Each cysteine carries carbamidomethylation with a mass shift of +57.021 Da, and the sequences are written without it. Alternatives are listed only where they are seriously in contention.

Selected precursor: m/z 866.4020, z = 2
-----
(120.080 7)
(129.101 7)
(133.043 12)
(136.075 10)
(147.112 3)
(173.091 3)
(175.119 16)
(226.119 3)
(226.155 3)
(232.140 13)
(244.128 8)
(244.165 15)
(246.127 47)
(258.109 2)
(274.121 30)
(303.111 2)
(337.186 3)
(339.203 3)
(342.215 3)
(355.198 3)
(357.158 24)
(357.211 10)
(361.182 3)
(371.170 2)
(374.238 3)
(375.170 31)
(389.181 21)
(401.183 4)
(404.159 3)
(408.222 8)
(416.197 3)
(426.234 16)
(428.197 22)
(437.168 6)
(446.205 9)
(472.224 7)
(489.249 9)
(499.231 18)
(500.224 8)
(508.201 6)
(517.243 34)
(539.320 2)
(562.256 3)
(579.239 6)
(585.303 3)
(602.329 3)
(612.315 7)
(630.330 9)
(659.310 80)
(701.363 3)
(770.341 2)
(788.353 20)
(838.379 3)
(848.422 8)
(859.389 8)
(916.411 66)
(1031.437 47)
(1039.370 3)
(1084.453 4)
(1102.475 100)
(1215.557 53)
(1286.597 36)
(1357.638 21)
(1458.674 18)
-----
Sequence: CLTAAIADGAEPSNEGR [0.99]
Mass error: +0.0 ppm; Bonds covered: 14 of 16; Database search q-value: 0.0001; Protein match: Alanine--tRNA ligase (TGGT1_219540, S7WHV1); Protein positions: 567-583; Observed mass: 1730.789 Da
Annotated peaks:
m/z 1102.475: y11+
m/z 659.310: y6+
m/z 916.411: y9+
m/z 1215.557: y12+
m/z 246.127: a2+
m/z 1031.437: y10+
m/z 1286.597: y13+
m/z 517.243: b5+
m/z 375.170: b3+
m/z 274.121: b2+
m/z 357.158: b3-H2O+
m/z 428.197: b4-H2O+
m/z 1357.638: y14+
m/z 788.353: y7+
m/z 499.231: b5-H2O+
m/z 1458.674: y15+
m/z 175.119: y1+
m/z 232.140: y2+
m/z 133.043: a1+
m/z 357.211: int(LTAA)
m/z 630.330: b6+
m/z 489.249: a5+
m/z 446.205: b4+
m/z 859.389: y8+
m/z 244.128: int(TAA)
m/z 612.315: b6-H2O+
m/z 173.091: int(TA)
m/z 562.256: y5+
m/z 701.363: b7+
m/z 361.182: y3+
m/z 602.329: a6+
m/z 226.119: int(TAA-H2O)
m/z 770.341: y7-H2O+
m/z 258.109: int(GAE)

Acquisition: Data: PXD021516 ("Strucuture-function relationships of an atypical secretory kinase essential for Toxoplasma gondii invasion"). Taxonomy: Toxoplasma gondii GT1. The enzyme used for digestion was trypsin. What were the spectra measured on? Q Exactive Plus.